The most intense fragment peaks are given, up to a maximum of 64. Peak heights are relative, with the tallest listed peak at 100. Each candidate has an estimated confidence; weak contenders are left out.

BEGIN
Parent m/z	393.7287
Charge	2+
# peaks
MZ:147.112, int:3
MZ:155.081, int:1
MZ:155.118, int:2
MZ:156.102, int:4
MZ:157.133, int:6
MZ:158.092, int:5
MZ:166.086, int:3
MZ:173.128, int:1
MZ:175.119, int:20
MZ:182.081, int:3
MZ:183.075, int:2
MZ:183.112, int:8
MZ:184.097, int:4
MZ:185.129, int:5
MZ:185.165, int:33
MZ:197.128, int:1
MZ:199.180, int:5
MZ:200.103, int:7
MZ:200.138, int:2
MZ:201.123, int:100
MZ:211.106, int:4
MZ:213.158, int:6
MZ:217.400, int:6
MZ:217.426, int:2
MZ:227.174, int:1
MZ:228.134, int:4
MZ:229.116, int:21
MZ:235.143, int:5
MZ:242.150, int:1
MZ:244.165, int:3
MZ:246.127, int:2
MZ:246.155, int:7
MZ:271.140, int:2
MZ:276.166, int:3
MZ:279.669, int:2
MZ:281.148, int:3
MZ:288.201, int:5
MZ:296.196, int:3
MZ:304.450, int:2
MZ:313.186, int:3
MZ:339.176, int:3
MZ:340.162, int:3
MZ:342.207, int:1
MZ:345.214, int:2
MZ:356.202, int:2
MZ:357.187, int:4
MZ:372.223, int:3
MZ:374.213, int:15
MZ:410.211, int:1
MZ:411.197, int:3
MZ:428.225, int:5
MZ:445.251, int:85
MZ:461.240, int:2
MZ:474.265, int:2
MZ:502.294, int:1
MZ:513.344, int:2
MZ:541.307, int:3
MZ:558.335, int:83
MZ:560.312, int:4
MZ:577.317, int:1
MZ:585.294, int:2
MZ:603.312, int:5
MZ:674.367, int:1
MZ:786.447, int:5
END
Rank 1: DLIAQAR [0.50]; alternatively DLLAQAR [0.45]
Labelled peaks, taking the likeliest candidate: 157.133 [internal IA-CO] | 158.092 [y1-NH3] | 175.119 [y1] | 185.129 [internal IA] | 199.180 [internal LI-CO] | 200.103 [internal AQ] | 201.123 [a2] | 211.106 [b2-H2O] | 227.174 [internal LI] | 229.116 [b2] | 246.155 [y2] | 271.140 [internal AQA] | 279.669 [y5²⁺] | 313.186 [internal IAQ] | 342.207 [b3] | 356.202 [y3-H2O] | 357.187 [y3-NH3] | 374.213 [y3] | 428.225 [y4-NH3] | 445.251 [y4] | 541.307 [b5] | 558.335 [y5] | 786.447 [p]

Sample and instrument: The analysed material came from Homo sapiens. Sample conditions: material: cells; extract: streptavidin pull-down of biotinylated proteins. Digestion: trypsin. The experiment used Q Exactive HF as its mass spectrometer. The peak lists were processed by MaxQuant, which moves fragments of known charge to their 1+ m/z.